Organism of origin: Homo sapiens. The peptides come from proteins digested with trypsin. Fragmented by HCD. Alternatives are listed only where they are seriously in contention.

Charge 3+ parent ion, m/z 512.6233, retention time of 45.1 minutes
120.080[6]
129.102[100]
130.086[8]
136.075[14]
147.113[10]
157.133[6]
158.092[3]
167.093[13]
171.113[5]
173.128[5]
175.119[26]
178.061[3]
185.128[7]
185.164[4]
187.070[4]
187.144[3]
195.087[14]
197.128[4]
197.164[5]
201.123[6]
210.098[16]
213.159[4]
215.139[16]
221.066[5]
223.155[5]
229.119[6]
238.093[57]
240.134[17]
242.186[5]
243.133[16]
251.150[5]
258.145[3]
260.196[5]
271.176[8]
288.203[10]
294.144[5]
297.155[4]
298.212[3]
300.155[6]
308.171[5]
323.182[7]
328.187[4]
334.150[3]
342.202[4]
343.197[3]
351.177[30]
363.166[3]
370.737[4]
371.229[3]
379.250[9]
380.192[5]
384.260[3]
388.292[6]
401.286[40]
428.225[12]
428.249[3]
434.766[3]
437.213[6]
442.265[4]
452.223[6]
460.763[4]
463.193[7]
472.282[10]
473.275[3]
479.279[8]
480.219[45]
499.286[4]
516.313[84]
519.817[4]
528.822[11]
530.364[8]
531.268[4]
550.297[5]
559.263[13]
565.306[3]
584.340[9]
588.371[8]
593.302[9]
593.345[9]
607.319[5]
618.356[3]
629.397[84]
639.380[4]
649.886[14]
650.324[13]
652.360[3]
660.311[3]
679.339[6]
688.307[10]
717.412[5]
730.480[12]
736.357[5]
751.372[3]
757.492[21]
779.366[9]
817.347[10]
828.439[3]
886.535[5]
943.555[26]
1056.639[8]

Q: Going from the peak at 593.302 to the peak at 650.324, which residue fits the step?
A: The match is glycine (G): gap 57.022, residue mass 57.021.

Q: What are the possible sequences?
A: [Carbamyl]-GHLEIGEKLDIIR
How sure: 99%

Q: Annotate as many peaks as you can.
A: [(158.092, "y1-NH3"), (171.113, "IG internal"), (175.119, "y1"), (187.070, "GE internal"), (201.123, "LD-CO internal"), (210.098, "a2"), (215.139, "LE-CO internal"), (223.155, "HL-CO internal"), (229.119, "LD internal"), (238.093, "b2"), (240.134, "EK-H2O internal"), (242.186, "KL internal"), (243.133, "LE internal"), (251.150, "HL internal"), (258.145, "EK internal"), (271.176, "y2-NH3"), (288.203, "y2"), (297.155, "b5^2"), (300.155, "EIG internal"), (323.182, "a3"), (342.202, "LDI internal"), (351.177, "b3"), (370.737, "y6-NH3^2"), (371.229, "EKL internal"), (379.250, "y6^2"), (380.192, "HLE internal"), (384.260, "y3-NH3"), (401.286, "y3"), (428.249, "IGEK internal"), (434.766, "y7-H2O^2"), (452.223, "a4"), (472.282, "y8^2"), (479.279, "y12^3"), (480.219, "b4"), (499.286, "y4-NH3"), (516.313, "y4"), (519.817, "y9-H2O^2"), (528.822, "y9^2"), (565.306, "a5"), (584.340, "y10-H2O^2"), (593.302, "b5"), (593.345, "y10^2"), (629.397, "y5"), (649.886, "y11^2"), (650.324, "b6"), (751.372, "a7"), (757.492, "y6"), (779.366, "b7"), (886.535, "y7"), (943.555, "y8"), (1056.639, "y9")]